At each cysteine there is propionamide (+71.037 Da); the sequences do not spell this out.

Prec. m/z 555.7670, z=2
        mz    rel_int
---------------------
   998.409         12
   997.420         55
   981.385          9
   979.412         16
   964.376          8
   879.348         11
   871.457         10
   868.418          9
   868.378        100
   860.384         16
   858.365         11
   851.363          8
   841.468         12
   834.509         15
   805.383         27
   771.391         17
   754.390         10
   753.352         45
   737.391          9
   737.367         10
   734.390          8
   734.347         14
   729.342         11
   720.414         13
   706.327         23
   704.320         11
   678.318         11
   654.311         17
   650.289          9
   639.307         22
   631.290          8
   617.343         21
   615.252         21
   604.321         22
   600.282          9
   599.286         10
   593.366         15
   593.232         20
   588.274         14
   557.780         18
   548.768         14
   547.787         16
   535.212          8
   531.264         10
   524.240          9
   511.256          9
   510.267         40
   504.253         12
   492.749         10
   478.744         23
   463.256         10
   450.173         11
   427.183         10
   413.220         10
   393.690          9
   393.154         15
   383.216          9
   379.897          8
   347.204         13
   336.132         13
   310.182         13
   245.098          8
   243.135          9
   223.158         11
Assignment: LEELDESYI (95%)
Molecular formula: C49H75N9O20 | Calculated mass: 1109.5128 Da | Error: +5.9 ppm | Bond coverage: 5 of 8 | Organism: Homo sapiens | Neutral mass: 1109.519 Da | Termini: one end was not made by the enzyme
Peak identities: b2+ (243.135); b5+ (600.282); b6+ (729.342); y7+ (868.378); b8+ (979.412); y8+ (997.420)

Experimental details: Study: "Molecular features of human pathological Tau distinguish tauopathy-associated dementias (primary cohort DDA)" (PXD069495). Sample source (organism): Homo sapiens. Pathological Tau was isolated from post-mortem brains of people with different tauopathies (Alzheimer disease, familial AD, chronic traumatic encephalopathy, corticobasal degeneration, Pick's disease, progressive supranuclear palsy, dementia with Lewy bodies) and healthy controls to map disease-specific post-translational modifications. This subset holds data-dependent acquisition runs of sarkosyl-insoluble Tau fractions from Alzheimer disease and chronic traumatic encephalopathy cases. Conditions of this sample: material: cerebral cortex; clinical group: chronic traumatic encephalopathy; extract: sarkosyl-insoluble fraction. Proteins were subjected to digestion with trypsin. For these measurements the instrument was timsTOF Pro.